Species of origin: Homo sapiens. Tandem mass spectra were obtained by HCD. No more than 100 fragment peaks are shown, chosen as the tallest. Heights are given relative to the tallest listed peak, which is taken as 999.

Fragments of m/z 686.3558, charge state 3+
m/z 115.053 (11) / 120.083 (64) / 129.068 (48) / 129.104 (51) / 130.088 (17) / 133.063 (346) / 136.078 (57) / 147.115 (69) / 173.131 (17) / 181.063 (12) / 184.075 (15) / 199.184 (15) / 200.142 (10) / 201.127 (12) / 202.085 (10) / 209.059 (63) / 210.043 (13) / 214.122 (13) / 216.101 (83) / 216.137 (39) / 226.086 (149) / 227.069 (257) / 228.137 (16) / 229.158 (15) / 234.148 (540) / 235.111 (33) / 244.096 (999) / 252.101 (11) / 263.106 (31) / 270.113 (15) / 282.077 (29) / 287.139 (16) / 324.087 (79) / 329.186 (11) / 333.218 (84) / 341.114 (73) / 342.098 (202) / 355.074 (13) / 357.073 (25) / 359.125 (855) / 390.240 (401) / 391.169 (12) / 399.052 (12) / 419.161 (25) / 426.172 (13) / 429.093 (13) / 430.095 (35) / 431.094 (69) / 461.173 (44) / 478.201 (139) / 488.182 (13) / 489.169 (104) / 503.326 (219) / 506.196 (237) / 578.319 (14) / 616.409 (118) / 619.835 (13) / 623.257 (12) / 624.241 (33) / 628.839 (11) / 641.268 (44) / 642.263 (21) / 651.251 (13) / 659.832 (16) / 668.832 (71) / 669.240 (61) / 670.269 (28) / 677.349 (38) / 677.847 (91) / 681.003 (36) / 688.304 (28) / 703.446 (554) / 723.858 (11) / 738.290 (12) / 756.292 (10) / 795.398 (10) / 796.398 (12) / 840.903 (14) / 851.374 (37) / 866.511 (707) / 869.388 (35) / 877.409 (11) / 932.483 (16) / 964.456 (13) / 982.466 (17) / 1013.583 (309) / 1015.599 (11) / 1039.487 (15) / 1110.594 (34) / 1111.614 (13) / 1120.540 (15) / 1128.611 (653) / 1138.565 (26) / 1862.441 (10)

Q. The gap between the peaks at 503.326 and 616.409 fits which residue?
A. Gap 113.083: leucine or isoleucine (L/I), residue mass 113.084.

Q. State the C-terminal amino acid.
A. Lysine [K].

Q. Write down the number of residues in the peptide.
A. Peptide length = 19 residues.

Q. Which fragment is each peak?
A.
y1	147.115
y2	234.148
y3	333.218
y4	390.240
y5	503.326
y6	616.409
y7	703.446
y8	866.511
y9	1013.583
y10	1128.611
y11(2+)	628.839
y1-18	129.104
y1-17	130.088
y2-18	216.137
y10-18	1110.594
y11-18(2+)	619.835
y12-18(2+)	677.349
y12-17(2+)	677.847
internal SL-28	173.131
internal SL	201.127
internal DQ-28	216.101
internal DF-28	235.111
internal DQ	244.096
internal DF	263.106
internal DQD	359.125
internal QDF	391.169
internal DFY	426.172
internal DQDF	506.196
imm. F	120.083
imm. Y	136.078

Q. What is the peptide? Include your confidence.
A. MAILVGTDQDFYSLLGVSK
Confidence: 99%

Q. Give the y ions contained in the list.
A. y1, y2, y3, y4, y5, y6, y7, y8, y9, y10 and y11.

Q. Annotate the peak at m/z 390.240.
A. Peak at m/z 390.240, assigned y4: the last 4 residues (GVSK), charge 1+.

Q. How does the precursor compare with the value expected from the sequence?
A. The calculated m/z equals 686.3590; accordingly, the error equals -4.6 ppm.